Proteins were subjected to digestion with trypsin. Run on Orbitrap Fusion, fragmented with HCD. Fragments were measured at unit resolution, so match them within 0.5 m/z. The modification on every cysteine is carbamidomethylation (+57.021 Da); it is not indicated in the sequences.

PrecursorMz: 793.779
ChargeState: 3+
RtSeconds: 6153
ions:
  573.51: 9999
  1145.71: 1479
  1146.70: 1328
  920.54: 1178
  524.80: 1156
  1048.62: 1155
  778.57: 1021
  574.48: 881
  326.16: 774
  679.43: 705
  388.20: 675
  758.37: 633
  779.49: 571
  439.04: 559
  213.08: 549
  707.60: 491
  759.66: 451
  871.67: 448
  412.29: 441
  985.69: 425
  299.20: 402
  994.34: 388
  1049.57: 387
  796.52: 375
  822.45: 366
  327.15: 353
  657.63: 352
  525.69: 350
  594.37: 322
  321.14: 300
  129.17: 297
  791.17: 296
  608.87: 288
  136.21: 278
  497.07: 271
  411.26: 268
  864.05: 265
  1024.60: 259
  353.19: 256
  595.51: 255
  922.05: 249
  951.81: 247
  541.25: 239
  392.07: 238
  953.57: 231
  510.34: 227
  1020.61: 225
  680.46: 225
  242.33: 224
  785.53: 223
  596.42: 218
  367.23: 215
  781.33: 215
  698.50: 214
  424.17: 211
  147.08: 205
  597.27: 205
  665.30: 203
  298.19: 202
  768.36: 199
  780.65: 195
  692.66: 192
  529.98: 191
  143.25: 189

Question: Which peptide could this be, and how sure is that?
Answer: VAQLLATVPDLLPPEYAAELQK, probability 99%

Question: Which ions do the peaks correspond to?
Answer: 573.51 = y10^2, 1145.71 = y10, 1146.70 = y10 isotope, 524.80 = y9^2, 1048.62 = y9, 778.57 = b8-H2O, 679.43 = b7-H2O, 388.20 = y3, 412.29 = b4, 299.20 = b3, 1049.57 = y9 isotope, 796.52 = b8, 822.45 = y7, 129.17 = y1-H2O, 136.21 = Y immonium, 147.08 = y1

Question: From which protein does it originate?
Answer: ABC transporter ATP-binding protein (BK022_05955, A0A1S1P6Z4), residues 66 to 87; number of other genes with the same peptide: 2.